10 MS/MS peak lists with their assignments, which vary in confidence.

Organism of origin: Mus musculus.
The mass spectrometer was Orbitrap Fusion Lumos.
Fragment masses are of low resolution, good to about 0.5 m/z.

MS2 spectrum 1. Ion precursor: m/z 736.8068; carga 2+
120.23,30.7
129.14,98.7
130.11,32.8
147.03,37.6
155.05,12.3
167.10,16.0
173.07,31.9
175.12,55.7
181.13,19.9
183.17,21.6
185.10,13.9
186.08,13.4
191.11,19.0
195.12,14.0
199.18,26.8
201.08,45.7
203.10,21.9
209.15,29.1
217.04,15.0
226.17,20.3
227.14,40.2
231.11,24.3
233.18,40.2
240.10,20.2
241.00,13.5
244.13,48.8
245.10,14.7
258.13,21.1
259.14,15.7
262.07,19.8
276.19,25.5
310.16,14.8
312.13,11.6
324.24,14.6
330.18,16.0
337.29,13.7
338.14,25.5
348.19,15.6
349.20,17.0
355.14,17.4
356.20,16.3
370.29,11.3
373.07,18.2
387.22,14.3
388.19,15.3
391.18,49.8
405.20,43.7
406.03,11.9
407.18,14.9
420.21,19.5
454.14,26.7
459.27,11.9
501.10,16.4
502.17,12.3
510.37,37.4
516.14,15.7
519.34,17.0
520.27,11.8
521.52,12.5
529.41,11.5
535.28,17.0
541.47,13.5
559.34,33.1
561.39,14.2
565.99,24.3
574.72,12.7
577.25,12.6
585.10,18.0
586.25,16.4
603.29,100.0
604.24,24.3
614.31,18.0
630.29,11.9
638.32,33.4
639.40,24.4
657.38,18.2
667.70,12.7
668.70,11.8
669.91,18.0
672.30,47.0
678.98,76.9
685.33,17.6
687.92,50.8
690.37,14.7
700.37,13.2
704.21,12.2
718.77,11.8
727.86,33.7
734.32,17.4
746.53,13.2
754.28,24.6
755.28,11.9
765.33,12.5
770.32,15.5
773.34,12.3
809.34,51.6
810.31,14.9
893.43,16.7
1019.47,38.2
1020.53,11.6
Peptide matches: {"EPEPLHS[+79.9663]PDSER": 0.99}
Chemical formula: C58H90N17O26P; Precursor error: +0.7 ppm; Bonds covered: 6 of 11
Labelled peaks: [(175.12, "y1"), (199.18, "a2"), (209.15, "b2-H2O"), (227.14, "b2"), (338.14, "b3-H2O"), (391.18, "y3"), (405.20, "y7-H3PO4++"), (559.34, "y9++"), (603.29, "y5"), (604.24, "y5 13C"), (672.30, "y6-H3PO4 or y11++"), (685.33, "b6-H2O"), (687.92, "parent-H3PO4++"), (727.86, "parent-H2O++"), (770.32, "y6"), (809.34, "y7-H3PO4"), (810.31, "y7-H3PO4 13C"), (1019.47, "y9-H3PO4")]

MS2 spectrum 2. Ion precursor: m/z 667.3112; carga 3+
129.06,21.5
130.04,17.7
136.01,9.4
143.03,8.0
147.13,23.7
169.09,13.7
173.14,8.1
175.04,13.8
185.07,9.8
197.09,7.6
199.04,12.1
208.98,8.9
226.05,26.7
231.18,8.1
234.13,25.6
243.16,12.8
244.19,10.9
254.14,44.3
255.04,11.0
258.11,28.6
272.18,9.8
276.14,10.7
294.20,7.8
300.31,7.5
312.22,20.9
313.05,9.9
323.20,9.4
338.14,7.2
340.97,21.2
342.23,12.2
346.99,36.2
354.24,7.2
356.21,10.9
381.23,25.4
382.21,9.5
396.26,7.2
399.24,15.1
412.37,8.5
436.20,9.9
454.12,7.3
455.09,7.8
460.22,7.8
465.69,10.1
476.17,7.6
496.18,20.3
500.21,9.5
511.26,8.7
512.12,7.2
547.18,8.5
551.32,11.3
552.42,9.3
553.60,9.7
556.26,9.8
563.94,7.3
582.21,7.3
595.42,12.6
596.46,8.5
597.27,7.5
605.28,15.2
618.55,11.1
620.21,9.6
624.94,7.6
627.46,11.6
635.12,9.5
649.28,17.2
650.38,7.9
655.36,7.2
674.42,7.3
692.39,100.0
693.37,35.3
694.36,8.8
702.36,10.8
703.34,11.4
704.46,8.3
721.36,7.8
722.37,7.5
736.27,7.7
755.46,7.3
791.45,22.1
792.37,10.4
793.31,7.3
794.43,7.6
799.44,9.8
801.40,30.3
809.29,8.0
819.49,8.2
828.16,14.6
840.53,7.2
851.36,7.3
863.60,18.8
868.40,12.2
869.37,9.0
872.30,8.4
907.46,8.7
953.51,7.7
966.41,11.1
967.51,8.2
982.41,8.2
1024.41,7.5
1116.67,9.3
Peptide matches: unidentified

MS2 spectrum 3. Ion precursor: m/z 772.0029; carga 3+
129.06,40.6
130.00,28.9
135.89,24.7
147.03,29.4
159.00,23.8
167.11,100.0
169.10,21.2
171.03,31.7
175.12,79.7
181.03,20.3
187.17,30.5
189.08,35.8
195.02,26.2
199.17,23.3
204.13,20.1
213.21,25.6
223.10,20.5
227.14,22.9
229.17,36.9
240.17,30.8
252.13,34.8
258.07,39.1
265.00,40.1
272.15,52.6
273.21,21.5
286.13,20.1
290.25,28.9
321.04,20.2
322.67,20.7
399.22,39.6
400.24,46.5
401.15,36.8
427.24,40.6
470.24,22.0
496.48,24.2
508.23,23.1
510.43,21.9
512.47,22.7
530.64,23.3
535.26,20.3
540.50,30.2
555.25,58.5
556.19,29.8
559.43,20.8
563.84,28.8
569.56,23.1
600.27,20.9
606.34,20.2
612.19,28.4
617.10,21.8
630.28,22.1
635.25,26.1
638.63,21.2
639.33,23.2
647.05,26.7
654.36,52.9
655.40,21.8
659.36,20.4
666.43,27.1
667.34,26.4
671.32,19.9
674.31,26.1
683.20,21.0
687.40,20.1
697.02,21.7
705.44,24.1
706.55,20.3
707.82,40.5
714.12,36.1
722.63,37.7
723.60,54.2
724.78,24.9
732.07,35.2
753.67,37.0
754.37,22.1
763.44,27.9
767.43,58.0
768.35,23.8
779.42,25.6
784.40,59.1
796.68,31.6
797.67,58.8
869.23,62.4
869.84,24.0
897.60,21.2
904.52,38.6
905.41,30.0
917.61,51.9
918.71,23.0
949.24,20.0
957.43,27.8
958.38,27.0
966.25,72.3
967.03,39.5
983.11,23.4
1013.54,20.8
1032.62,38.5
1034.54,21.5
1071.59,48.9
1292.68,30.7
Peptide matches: {"SEPS[+79.9663]PGSSGGVMEQHLVQHDR": 0.50, "S[+79.9663]EPSPGSSGGVMEQHLVQHDR": 0.35, "SEPSPGS[+79.9663]SGGVMEQHLVQHDR": 0.05}
Labelled peaks (top candidate): [(175.12, "y1"), (189.08, "a2"), (286.13, "a3"), (290.25, "y2"), (427.24, "y3"), (555.25, "y4"), (635.25, "b6"), (647.05, "y10++"), (654.36, "y5"), (655.40, "y5 13C"), (714.12, "b20+++"), (753.67, "y13++"), (767.43, "y6"), (869.23, "y16++"), (904.52, "y7"), (917.61, "y17++"), (1032.62, "y8"), (1292.68, "y10")]

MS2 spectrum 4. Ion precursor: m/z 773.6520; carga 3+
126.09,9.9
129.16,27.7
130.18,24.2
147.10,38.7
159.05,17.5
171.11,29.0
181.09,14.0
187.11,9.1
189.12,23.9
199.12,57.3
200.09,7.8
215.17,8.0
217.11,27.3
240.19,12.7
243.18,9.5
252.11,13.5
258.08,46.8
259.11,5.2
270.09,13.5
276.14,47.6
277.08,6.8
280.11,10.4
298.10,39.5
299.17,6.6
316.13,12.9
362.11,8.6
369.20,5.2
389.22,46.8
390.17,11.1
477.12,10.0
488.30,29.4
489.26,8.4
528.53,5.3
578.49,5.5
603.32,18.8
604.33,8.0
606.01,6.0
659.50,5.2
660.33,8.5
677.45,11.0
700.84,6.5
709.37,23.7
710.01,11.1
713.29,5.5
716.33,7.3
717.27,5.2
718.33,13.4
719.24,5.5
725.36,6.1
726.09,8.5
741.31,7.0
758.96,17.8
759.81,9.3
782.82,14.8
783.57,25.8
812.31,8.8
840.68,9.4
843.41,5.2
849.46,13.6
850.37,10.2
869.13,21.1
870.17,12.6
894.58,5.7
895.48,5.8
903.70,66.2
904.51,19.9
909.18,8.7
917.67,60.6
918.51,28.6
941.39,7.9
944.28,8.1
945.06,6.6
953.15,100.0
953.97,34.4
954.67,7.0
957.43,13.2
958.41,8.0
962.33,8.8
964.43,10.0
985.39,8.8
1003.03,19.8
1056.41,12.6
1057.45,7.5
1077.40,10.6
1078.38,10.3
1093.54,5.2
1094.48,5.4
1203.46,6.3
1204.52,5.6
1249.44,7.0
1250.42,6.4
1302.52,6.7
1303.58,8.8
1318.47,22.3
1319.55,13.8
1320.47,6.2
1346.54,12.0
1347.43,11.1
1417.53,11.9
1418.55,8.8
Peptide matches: unknown

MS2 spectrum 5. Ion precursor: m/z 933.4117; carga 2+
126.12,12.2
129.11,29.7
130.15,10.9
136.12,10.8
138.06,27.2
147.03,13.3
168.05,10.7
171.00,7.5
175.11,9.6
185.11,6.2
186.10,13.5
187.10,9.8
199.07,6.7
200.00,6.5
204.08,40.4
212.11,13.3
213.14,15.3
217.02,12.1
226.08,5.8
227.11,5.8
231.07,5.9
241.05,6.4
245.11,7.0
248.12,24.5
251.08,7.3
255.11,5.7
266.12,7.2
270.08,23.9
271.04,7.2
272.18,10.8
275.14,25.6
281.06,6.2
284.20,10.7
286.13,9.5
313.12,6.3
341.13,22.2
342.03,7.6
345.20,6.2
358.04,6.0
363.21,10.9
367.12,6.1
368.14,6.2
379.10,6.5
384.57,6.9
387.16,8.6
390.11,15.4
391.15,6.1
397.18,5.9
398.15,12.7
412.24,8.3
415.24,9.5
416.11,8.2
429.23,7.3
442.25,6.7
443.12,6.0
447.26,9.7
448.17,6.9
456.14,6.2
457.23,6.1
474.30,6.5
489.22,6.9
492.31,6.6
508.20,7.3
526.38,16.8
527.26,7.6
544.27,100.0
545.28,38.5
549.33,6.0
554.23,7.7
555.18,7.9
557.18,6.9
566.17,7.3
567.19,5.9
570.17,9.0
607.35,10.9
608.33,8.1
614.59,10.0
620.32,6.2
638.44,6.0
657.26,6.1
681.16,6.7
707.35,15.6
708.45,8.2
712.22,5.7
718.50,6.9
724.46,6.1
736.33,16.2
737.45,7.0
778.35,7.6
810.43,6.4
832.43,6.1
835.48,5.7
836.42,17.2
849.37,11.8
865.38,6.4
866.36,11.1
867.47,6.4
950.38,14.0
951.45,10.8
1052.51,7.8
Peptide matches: {"KTS[+79.9663]LSDSTTSAYPGDAGK": 0.55, "KT[+79.9663]SLSDSTTSAYPGDAGK": 0.35, "KTSLS[+79.9663]DSTTSAYPGDAGK": 0.10}
Labelled peaks (top candidate): [(129.11, "y1-H2O"), (136.12, "imm(Y)"), (147.03, "y1"), (186.10, "y2-H2O"), (204.08, "y2"), (212.11, "b2-H2O"), (213.14, "b2-NH3"), (275.14, "y3"), (379.10, "b3-H2O"), (390.11, "y4"), (397.18, "b3"), (412.24, "b4-H3PO4"), (429.23, "y5-H2O"), (447.26, "y5"), (544.27, "y6"), (545.28, "y6 13C"), (707.35, "y7"), (708.45, "y7 13C"), (712.22, "b6"), (778.35, "y8"), (865.38, "y9")]

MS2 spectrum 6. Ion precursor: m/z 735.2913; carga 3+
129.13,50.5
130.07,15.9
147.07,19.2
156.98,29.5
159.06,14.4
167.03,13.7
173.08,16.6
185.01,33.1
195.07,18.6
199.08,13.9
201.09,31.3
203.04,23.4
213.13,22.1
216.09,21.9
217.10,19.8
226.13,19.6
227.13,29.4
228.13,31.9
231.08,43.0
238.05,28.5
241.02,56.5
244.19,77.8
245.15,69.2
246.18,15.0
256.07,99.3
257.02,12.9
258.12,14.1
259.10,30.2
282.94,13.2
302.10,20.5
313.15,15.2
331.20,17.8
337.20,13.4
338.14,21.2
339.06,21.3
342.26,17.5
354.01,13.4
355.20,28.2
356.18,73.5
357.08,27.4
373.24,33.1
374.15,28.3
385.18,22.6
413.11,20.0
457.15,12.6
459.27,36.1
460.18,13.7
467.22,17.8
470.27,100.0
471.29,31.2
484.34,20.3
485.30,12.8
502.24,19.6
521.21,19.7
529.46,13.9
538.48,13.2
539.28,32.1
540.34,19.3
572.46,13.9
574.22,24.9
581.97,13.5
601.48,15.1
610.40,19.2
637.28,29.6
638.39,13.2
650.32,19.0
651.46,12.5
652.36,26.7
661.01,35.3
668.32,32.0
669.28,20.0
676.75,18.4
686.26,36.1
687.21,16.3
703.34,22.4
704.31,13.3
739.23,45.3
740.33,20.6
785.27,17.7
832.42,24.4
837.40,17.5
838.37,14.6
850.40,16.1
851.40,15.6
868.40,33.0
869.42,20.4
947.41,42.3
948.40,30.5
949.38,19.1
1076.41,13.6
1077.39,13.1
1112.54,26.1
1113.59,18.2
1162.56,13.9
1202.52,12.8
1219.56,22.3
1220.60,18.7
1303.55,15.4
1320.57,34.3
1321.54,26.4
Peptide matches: {"S[+79.9663]DAEEDGVTGSQDEEDSKPK isolated at M+1": 0.98}
Chemical formula: C83H132N23O45P; Bonds covered: 13 of 19
Labelled peaks: [(129.13, "y1-H2O"), (147.07, "y1"), (185.01, "b2-H3PO4"), (226.13, "y2-H2O"), (227.13, "y2-NH3"), (244.19, "y2"), (256.07, "b3-H3PO4"), (282.94, "b2"), (354.01, "b3"), (385.18, "b4-H3PO4"), (459.27, "y4"), (460.18, "y4 13C"), (521.21, "b10++"), (574.22, "y5"), (581.97, "y10++"), (610.40, "y11++"), (637.28, "b13-H3PO4++"), (661.01, "y12++"), (686.26, "b13++ or b7-H3PO4"), (703.34, "y6"), (704.31, "y6 13C"), (739.23, "y14++"), (785.27, "b8-H3PO4"), (832.42, "y7"), (947.41, "y8"), (948.40, "y8 13C"), (1162.56, "y10"), (1219.56, "y11"), (1220.60, "y11 13C"), (1320.57, "y12"), (1321.54, "y12 13C")]

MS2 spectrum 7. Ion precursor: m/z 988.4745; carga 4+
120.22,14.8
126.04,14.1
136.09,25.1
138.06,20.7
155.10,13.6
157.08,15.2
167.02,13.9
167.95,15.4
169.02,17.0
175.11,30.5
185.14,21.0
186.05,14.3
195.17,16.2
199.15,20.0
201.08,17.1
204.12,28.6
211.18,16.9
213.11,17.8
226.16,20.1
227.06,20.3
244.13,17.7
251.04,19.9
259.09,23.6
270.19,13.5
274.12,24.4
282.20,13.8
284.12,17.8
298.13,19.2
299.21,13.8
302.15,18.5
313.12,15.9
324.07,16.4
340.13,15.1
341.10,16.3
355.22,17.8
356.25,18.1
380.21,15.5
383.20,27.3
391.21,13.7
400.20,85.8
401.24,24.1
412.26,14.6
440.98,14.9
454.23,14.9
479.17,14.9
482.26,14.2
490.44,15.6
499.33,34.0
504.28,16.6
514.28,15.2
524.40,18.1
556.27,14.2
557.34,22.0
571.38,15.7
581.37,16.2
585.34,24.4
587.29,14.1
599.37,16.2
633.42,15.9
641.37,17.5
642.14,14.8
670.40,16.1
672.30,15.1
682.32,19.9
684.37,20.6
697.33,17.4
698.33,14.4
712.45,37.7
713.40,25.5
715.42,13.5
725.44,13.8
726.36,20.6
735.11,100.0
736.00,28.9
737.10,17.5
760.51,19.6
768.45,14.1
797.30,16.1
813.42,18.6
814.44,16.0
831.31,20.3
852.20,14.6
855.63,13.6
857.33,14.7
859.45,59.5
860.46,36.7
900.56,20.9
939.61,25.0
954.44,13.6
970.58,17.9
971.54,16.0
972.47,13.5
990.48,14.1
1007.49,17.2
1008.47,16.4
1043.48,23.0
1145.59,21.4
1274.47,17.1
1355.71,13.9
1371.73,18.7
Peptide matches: no confident match

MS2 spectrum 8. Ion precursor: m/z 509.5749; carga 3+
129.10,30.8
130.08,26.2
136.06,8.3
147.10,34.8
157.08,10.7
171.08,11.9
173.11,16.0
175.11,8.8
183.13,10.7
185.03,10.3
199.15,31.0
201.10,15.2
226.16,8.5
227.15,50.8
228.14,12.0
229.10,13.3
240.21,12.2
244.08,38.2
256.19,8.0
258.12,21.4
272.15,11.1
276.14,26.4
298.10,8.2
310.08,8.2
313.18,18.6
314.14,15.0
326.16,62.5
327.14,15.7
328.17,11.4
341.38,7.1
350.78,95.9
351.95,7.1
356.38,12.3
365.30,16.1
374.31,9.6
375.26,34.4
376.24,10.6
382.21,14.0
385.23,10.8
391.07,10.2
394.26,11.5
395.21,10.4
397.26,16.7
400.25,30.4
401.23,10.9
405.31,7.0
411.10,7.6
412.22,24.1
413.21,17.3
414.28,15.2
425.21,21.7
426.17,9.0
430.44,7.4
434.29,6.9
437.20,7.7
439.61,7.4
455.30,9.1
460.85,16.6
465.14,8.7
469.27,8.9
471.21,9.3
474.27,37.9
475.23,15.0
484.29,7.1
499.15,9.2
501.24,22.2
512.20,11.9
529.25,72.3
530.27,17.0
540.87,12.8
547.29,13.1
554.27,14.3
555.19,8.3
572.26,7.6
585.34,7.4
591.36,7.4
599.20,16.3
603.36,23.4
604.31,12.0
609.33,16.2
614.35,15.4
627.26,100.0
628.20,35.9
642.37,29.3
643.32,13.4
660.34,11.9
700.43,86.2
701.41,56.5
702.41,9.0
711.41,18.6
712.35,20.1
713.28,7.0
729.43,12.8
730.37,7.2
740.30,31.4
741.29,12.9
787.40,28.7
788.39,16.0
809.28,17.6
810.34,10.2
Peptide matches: {"RSS[+79.9663]SELSPEVVEK": 0.35, "RS[+79.9663]SSELSPEVVEK": 0.35, "RSSSELS[+79.9663]PEVVEK": 0.25}
Labelled peaks (top candidate): [(129.10, "a1 or y1-H2O"), (147.10, "y1"), (157.08, "b3-H3PO4++"), (226.16, "b2-H2O"), (227.15, "b2-NH3"), (244.08, "b2"), (258.12, "y2-H2O"), (276.14, "y2"), (313.18, "b3-H3PO4"), (350.78, "y6++"), (365.30, "b7-H3PO4++"), (375.26, "y3"), (376.24, "y3 13C"), (394.26, "y7++"), (400.25, "b4-H3PO4"), (401.23, "b4-H3PO4 13C"), (405.31, "b7-H2O++"), (411.10, "b3"), (474.27, "y4"), (475.23, "y4 13C"), (529.25, "b5-H3PO4"), (530.27, "b5-H3PO4 13C"), (585.34, "y5-H2O"), (603.36, "y5"), (604.31, "y5 13C"), (627.26, "b5"), (628.20, "b5 13C"), (700.43, "y6"), (740.30, "b6"), (741.29, "b6 13C"), (787.40, "y7"), (788.39, "y7 13C")]

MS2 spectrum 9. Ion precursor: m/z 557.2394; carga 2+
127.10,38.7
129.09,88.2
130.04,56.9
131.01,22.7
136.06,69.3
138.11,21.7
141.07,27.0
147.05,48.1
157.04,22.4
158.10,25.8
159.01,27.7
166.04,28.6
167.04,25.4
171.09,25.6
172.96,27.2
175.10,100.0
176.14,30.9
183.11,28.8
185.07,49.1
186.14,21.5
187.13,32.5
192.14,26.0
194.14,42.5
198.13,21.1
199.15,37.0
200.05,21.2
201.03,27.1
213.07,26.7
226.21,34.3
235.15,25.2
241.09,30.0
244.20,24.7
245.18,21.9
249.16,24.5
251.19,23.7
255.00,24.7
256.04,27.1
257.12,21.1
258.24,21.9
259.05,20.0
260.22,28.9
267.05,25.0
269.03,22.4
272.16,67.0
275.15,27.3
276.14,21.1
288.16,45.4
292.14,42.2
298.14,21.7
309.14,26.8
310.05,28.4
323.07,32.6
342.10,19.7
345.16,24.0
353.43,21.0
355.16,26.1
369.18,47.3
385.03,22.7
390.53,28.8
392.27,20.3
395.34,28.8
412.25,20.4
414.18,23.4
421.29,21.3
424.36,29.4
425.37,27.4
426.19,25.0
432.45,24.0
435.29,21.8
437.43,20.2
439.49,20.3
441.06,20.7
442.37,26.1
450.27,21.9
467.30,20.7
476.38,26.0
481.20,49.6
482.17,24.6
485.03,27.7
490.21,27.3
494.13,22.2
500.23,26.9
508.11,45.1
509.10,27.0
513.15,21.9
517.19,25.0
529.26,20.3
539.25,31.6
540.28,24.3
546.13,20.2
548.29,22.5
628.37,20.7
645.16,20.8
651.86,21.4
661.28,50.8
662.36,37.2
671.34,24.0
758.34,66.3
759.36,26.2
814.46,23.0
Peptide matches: {"AGESYT[+79.9663]HIR": 0.60, "AGES[+79.9663]YTHIR": 0.40}
Labelled peaks (top candidate): [(129.09, "b2"), (136.06, "imm(Y)"), (157.04, "y1-H2O"), (175.10, "y1"), (258.24, "b3"), (288.16, "y2"), (345.16, "b4"), (490.21, "b5-H2O"), (548.29, "parent-H2O++"), (671.34, "y5-H3PO4"), (758.34, "y6-H3PO4"), (759.36, "y6-H3PO4 13C")]

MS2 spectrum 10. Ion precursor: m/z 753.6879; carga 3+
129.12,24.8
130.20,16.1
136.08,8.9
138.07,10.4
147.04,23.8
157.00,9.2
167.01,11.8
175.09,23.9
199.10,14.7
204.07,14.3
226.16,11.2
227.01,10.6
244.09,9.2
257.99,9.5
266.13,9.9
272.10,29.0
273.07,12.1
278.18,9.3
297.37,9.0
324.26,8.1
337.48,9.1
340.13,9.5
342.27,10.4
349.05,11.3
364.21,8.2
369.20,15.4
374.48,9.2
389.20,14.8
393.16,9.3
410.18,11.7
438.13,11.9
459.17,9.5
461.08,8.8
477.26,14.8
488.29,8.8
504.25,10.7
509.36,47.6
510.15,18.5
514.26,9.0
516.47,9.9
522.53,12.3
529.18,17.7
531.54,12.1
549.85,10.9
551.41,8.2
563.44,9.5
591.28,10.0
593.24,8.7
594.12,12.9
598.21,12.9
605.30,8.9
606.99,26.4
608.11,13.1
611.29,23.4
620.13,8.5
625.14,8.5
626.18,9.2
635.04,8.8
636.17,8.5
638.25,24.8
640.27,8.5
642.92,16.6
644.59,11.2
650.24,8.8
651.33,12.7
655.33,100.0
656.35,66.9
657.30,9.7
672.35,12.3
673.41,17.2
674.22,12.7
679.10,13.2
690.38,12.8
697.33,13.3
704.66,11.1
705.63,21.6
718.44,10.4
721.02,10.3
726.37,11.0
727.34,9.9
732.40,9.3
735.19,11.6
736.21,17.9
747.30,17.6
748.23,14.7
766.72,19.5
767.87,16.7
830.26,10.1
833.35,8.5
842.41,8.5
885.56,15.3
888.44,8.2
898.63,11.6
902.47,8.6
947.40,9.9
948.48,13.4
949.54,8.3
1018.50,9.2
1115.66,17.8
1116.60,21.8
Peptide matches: not identified